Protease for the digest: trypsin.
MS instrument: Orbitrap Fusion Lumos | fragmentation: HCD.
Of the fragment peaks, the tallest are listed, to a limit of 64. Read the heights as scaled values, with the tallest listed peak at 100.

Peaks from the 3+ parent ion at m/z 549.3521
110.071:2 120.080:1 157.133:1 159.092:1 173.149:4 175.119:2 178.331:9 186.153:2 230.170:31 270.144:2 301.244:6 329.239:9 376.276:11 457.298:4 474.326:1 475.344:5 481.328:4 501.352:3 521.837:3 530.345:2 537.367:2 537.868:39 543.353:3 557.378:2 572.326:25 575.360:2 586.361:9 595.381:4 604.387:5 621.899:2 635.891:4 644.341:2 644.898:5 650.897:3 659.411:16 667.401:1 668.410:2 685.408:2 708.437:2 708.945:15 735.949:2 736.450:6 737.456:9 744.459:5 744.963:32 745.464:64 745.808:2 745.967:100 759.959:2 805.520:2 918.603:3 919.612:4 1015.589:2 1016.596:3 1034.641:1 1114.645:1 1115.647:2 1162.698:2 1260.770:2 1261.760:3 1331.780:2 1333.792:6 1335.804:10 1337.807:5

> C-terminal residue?
Residue: lysine (K).

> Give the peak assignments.
- y1, 376.28
- y2, 475.34
- y3, 604.39
- y4²⁺, 481.33
- y5²⁺, 537.87
- y6²⁺, 595.38
- y7²⁺, 659.41
- b1, 329.24
- b2, 457.30
- b3, 572.33
- b4, 685.41
- b5²⁺, 521.84
- b6²⁺, 586.36
- b7²⁺, 635.89
- y7-NH3²⁺, 650.90
- b4-H2O, 667.40
- a1, 301.24
- p-H2O³⁺, 543.35
- whole tag, 230.17

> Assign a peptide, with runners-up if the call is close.
(+229.16)-VQDIK(+229.16)EVK(+229.16) (confidence 99%)